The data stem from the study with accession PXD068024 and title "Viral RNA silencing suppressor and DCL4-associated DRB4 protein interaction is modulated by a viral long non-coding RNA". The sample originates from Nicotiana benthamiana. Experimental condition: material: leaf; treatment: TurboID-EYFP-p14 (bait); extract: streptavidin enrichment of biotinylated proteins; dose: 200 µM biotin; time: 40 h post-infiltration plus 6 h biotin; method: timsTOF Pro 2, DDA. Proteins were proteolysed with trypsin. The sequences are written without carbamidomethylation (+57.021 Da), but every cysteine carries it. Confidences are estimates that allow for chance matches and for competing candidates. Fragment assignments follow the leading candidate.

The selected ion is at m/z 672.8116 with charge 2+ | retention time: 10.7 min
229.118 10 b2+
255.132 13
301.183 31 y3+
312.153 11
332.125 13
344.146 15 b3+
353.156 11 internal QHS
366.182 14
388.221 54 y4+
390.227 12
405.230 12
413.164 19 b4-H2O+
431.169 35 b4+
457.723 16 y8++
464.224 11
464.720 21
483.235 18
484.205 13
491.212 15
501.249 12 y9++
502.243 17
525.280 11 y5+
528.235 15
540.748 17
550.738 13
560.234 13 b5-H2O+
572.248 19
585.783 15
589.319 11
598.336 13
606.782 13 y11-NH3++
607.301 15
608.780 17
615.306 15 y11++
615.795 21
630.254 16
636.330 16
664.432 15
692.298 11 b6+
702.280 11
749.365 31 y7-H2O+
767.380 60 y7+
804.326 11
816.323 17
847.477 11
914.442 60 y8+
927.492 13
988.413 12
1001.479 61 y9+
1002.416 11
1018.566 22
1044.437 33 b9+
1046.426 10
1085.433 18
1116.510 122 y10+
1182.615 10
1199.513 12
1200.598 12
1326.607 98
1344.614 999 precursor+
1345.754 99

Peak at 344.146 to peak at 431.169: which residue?
The distance between the peaks is 87.023, which fits the residue mass of serine (S), 87.032.

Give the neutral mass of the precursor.
The expression (m/z − 1.00728) × 2 evaluates to 1343.609 Da.

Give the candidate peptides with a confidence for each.
DIDSFNQHSPGK (99%)

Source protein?
Protein SUPPRESSOR OF GENE SILENCING 3 (LOC104244181, A0A1U7YF26, Nicotiana sylvestris), residues 423 to 434 (not unique: other genes encoding it, 2).

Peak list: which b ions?
b2, b3, b4, b6 and b9.

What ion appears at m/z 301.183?
The ion at m/z 301.183 is y3+, corresponding to the last 3 residues (PGK), charge 1+.

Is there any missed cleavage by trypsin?
None.